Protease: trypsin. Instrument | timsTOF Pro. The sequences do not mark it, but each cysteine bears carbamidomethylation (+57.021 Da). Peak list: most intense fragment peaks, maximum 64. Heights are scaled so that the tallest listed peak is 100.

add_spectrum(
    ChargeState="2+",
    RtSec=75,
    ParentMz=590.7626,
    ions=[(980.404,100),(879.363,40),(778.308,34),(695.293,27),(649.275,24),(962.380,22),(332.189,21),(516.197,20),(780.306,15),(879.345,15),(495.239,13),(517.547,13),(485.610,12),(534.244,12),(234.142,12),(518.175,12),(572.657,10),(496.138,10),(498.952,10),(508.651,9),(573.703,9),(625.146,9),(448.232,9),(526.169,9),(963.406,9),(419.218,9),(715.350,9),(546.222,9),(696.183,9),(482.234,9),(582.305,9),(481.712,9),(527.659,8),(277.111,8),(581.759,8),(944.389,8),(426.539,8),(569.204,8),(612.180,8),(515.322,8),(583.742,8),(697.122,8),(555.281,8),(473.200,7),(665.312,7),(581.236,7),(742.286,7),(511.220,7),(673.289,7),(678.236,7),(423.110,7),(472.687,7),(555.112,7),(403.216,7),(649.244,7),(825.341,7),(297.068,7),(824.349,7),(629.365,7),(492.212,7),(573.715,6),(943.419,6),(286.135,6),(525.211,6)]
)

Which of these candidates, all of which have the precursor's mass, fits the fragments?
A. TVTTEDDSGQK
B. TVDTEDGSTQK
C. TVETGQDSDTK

Candidate A.

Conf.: near certain
Marked peaks: y3 at 332.189 | b4 at 403.216 | y4 at 419.218 | y9-H2O++ at 481.712 | y5 at 534.244 | p-H2O++ at 581.759 | y6 at 649.275 | y7 at 778.308 | y8 at 879.363 | y9-H2O at 962.380 | y9-NH3 at 963.406 | y9 at 980.404